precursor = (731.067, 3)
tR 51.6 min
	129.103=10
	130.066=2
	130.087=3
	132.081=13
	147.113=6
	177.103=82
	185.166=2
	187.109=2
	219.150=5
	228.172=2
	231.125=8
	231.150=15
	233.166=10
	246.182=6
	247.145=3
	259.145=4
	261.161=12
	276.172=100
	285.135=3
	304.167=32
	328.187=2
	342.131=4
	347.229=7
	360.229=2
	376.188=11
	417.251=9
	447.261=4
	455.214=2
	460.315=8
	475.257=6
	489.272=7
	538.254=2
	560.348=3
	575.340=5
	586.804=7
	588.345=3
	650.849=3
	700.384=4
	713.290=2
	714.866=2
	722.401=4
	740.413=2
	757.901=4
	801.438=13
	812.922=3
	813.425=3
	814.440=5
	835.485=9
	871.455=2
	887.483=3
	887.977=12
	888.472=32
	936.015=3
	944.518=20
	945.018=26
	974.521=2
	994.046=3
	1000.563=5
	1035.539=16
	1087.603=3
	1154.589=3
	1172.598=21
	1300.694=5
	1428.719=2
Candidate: [Carbamidomethyl]-FVIFLDVKHFSPEDLTVK [medium]
Observed mass: 2190.179 Da
Ion assignments:
a(2) 276.172
a(1) 177.103
y(8) 888.472
b(2) 304.167
y(16)^2+ isotope 945.018
y(10) 1172.598
y(16)^2+ 944.518
y(9) 1035.539
y(7) 801.438
int. IF 261.161
y(15)^2+ 887.977
int. FLD 376.188
int. IF-CO 233.166
y(1)-H2O 129.103
b(3) 417.251
y(4) 460.315
int. IFLD 489.272
y(3) 347.229
y(10)^2+ 586.804
y(2) 246.182
int. FLDV 475.257
y(1) 147.113
y(14)^2+ 814.440
y(5) 575.340
y(11) 1300.694
y(12)^2+ 700.384
int. PED 342.131
y(13)^2+ 757.901
y(17)^2+ 994.046
y(10)-H2O 1154.589
y(11)^2+ 650.849
y(1)-NH3 130.087
int. HF 285.135
y(2)-H2O 228.172
int. LDV 328.187
int. VIF 360.229
int. PEDL 455.214

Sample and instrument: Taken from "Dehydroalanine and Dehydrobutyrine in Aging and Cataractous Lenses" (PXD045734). Organism: Homo sapiens. The sample: material: lens fiber cells; extract: urea-insoluble fraction; lens region: outer nucleus. Digestion: trypsin. Note that the data were acquired on Q Exactive with HCD fragmentation.